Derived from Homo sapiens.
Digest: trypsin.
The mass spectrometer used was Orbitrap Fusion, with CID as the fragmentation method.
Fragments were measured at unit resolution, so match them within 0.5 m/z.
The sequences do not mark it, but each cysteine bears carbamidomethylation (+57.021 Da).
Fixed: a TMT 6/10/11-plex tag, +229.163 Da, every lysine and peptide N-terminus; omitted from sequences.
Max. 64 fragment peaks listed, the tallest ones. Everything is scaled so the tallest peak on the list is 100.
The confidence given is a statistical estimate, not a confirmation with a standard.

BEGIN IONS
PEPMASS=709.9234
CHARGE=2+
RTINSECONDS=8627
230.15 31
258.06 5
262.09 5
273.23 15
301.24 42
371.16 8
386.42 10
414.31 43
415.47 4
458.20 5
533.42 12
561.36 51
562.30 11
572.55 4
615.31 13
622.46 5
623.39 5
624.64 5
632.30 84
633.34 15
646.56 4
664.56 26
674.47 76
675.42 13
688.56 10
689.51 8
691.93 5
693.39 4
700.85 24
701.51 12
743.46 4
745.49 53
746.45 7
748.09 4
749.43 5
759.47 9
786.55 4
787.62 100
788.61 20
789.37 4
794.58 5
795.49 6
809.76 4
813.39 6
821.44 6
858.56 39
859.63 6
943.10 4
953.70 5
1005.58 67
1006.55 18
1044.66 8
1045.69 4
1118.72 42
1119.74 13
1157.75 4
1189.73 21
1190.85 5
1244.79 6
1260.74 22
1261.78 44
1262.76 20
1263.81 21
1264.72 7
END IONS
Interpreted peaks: 262.09 -> y_2, 273.23 -> a_1, 301.24 -> b_1, 386.42 -> a_2, 414.31 -> b_2, 415.47 -> b_2 13C, 533.42 -> a_3, 561.36 -> b_3, 562.30 -> b_3 13C, 615.31 -> y_5-NH3, 632.30 -> y_5, 633.34 -> y_5 13C, 646.56 -> a_4, 674.47 -> b_4, 675.42 -> b_4 13C, 700.85 -> parent-H2O 2+, 745.49 -> y_6, 746.45 -> y_6 13C, 787.62 -> b_5, 788.61 -> b_5 13C, 858.56 -> y_7, 859.63 -> y_7 13C, 1005.58 -> y_8, 1006.55 -> y_8 13C, 1044.66 -> b_7, 1045.69 -> b_7 13C, 1118.72 -> y_9, 1119.74 -> y_9 13C, 1157.75 -> b_8, 1244.79 -> b_9
Best candidate: ALFLLPCISR
How sure: 0.99
Calculated mass: 1417.8318 Da
Error: +0.3 ppm
Explained intensity: 70%
Backbone bonds with an ion: 8 of 9
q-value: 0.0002
Organism: Homo sapiens
Precursor neutral mass: 1417.832 Da